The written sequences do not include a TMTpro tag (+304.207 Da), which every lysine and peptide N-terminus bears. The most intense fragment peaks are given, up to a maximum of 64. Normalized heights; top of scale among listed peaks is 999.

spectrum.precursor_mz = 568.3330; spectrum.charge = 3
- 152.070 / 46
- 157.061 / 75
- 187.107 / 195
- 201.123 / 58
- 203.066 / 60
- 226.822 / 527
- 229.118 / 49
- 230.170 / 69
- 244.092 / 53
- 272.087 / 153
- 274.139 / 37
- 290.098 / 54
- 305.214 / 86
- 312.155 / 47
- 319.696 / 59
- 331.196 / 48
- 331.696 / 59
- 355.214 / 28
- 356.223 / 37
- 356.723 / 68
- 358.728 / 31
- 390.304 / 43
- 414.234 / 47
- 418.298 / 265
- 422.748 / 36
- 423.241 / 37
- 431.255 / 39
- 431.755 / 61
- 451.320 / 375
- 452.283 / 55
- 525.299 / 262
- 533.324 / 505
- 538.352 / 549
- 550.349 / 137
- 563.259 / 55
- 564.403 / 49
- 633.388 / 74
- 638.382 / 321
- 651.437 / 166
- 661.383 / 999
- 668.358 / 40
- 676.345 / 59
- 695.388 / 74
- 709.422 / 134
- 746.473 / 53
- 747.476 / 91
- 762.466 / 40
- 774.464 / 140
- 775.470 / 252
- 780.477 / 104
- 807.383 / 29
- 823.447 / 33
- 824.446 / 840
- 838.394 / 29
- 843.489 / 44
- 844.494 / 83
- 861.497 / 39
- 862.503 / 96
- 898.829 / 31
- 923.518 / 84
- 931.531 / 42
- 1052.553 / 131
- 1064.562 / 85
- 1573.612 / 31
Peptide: GYLADVELSK
How sure: 99%
Monoisotopic mass: 1701.9798 Da
Precursor mass error: -1.6 ppm
Intensity explained: 36%
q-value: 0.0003
Order taken from the database: G1-Y2
Identified fragments:
- 152.070 / 46 <?>
- 157.061 / 75 <?>
- 187.107 / 195 <?>
- 201.123 / 58 <?>
- 203.066 / 60 <?>
- 226.822 / 527 <?>
- 229.118 / 49 <?>
- 230.170 / 69 <?>
- 244.092 / 53 <?>
- 272.087 / 153 <?>
- 274.139 / 37 <?>
- 290.098 / 54 <?>
- 305.214 / 86 <whole tag>
- 312.155 / 47 <?>
- 319.696 / 59 <?>
- 331.196 / 48 <?>
- 331.696 / 59 <?>
- 355.214 / 28 <?>
- 356.223 / 37 <?>
- 356.723 / 68 <?>
- 358.728 / 31 <?>
- 390.304 / 43 <?>
- 414.234 / 47 <?>
- 418.298 / 265 <?>
- 422.748 / 36 <?>
- 423.241 / 37 <?>
- 431.255 / 39 <?>
- 431.755 / 61 <?>
- 451.320 / 375 <y1>
- 452.283 / 55 <?>
- 525.299 / 262 <b2>
- 533.324 / 505 <?>
- 538.352 / 549 <y2>
- 550.349 / 137 <?>
- 563.259 / 55 <?>
- 564.403 / 49 <?>
- 633.388 / 74 <?>
- 638.382 / 321 <b3>
- 651.437 / 166 <y3>
- 661.383 / 999 <?>
- 668.358 / 40 <?>
- 676.345 / 59 <?>
- 695.388 / 74 <?>
- 709.422 / 134 <b4>
- 746.473 / 53 <?>
- 747.476 / 91 <?>
- 762.466 / 40 <y4-H2O>
- 774.464 / 140 <?>
- 775.470 / 252 <?>
- 780.477 / 104 <y4>
- 807.383 / 29 <?>
- 823.447 / 33 <?>
- 824.446 / 840 <b5>
- 838.394 / 29 <?>
- 843.489 / 44 <?>
- 844.494 / 83 <?>
- 861.497 / 39 <?>
- 862.503 / 96 <?>
- 898.829 / 31 <?>
- 923.518 / 84 <b6>
- 931.531 / 42 <?>
- 1052.553 / 131 <b7>
- 1064.562 / 85 <?>
- 1573.612 / 31 <?>

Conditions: The proteins had been digested by trypsin. Analysis was carried out on Orbitrap Fusion Lumos.